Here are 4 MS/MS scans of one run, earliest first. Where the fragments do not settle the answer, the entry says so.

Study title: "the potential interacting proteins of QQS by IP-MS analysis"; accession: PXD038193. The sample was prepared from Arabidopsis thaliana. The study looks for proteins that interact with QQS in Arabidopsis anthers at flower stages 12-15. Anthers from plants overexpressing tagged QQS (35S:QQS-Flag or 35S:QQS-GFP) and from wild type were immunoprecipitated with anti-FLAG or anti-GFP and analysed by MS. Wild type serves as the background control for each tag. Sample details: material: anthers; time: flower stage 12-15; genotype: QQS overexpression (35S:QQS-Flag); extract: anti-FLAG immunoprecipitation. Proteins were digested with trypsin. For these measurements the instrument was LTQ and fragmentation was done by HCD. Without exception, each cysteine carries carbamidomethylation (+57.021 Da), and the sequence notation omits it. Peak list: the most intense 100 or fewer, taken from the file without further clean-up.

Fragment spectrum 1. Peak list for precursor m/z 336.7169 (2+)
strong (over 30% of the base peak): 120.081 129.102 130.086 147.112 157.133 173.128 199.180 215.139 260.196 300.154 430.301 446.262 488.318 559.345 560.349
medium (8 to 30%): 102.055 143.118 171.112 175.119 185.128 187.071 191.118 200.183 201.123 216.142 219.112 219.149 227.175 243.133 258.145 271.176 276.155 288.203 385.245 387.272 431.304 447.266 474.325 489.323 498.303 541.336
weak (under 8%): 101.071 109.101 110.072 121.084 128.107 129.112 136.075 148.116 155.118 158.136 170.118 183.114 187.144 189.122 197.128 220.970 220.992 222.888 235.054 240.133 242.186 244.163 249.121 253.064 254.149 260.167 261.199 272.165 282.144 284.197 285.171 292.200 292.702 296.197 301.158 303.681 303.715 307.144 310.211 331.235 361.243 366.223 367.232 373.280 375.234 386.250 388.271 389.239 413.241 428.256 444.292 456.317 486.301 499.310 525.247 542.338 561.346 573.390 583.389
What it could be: {"ITIGVGL": "35%", "LTLGVGL": "35%"}
Peak assignments for the first candidate: 189.122 is y2; 559.345 is y6; 215.139 is b2; 385.245 is b4; 541.336 is b6; 171.112 is y2-H2O; 197.128 is b2-H2O; 310.211 is b3-H2O; 367.232 is b4-H2O; 187.144 is a2; 216.142 is b2 isotope; 386.250 is b4 isotope; 542.338 is b6 isotope; 560.349 is y6 isotope

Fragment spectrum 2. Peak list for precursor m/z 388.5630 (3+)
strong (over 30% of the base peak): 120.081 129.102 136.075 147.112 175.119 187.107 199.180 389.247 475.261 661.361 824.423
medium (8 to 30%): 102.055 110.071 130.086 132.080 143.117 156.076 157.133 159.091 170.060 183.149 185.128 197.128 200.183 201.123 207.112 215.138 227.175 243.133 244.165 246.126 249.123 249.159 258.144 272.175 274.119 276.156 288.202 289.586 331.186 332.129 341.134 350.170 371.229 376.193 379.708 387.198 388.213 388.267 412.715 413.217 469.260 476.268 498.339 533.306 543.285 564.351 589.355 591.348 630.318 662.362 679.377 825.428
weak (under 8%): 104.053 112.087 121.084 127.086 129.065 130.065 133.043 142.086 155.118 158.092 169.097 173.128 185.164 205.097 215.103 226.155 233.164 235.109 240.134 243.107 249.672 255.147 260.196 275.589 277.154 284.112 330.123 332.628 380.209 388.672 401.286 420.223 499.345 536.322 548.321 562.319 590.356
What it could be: unidentified

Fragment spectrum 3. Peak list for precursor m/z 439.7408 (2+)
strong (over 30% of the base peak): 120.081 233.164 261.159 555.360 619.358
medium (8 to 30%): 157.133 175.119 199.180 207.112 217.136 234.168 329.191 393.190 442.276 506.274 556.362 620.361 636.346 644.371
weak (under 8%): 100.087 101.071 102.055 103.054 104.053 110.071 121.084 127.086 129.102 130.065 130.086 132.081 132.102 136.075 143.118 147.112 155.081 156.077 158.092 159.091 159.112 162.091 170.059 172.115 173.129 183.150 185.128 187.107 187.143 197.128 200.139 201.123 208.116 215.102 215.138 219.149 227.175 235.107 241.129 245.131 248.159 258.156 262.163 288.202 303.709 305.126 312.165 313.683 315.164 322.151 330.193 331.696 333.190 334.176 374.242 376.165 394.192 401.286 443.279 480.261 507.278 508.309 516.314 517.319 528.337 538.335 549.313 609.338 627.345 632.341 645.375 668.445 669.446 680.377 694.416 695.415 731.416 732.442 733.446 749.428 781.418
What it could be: unidentified

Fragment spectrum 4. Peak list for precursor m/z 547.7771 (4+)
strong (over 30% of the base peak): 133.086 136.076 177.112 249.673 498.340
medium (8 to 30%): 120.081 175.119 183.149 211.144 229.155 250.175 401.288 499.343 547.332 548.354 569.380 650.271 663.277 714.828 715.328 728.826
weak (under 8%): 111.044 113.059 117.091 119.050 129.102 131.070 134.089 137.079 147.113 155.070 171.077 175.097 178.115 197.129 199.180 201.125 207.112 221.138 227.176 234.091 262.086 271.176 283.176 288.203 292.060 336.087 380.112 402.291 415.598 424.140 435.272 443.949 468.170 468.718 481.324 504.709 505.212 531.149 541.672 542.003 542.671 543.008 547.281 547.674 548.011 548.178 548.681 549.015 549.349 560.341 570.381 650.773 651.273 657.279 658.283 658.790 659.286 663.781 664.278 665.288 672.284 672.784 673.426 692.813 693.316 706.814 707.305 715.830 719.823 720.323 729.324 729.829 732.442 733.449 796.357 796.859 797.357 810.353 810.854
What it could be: {"IIGYLLLMQDQNDHDMIR": "45%"}
Peak assignments: 175.119 is y1; 288.203 is y2; 227.176 is b2; 560.341 is b5; 673.426 is b6; 271.176 is y2-NH3; 199.180 is a2; 136.076 is immonium Y; 137.079 is immonium Y isotope